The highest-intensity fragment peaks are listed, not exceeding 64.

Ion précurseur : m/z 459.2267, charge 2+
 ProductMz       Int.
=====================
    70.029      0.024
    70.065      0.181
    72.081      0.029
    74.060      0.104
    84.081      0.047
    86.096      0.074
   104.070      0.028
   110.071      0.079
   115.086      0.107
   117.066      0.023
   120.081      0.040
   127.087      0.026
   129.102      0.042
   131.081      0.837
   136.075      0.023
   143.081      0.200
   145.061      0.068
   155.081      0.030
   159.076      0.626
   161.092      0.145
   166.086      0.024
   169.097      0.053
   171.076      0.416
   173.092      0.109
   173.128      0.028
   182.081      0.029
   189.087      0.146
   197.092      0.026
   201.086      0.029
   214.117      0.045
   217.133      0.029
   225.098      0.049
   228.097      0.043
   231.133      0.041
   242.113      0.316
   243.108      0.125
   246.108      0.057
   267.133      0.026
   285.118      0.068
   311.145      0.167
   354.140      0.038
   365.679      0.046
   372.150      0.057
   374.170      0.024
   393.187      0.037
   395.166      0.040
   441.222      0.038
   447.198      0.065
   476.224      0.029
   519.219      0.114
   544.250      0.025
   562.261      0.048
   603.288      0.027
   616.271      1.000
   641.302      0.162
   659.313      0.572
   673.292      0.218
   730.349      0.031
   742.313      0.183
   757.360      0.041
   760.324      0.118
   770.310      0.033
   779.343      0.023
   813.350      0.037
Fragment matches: 143.081 [b2]; 115.086 [a2]; 74.060 [imm(T)]; 110.071 [imm(H)]; 214.117 [b3]; 757.360 [y8-H2O]; 120.081 [imm(F)]; 603.288 [y6]; 166.086 [y1]
ID: AAATAAAHSF (0.55)
Neutral mass: 916.439 Da

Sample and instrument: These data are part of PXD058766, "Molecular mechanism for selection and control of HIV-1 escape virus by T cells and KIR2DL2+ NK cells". Species listed for the study: Homo sapiens and Human immunodeficiency virus 1. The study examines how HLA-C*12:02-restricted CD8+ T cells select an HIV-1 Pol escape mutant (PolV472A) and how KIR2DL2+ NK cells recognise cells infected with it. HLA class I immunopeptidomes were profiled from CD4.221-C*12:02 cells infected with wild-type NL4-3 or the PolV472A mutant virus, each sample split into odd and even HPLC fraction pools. Recorded for this sample: strain: CD4.221-C*12:02; material: B lymphoblastoid cells; treatment: HIV-1 NL4-3 infection; genotype: virus wild type; time: 3 days post infection; extract: HLA class I peptides (W6/32 immunoprecipitation); fraction: odd fraction pool. These peptides were analyzed without prior protease digestion. Source instrument: Q Exactive HF.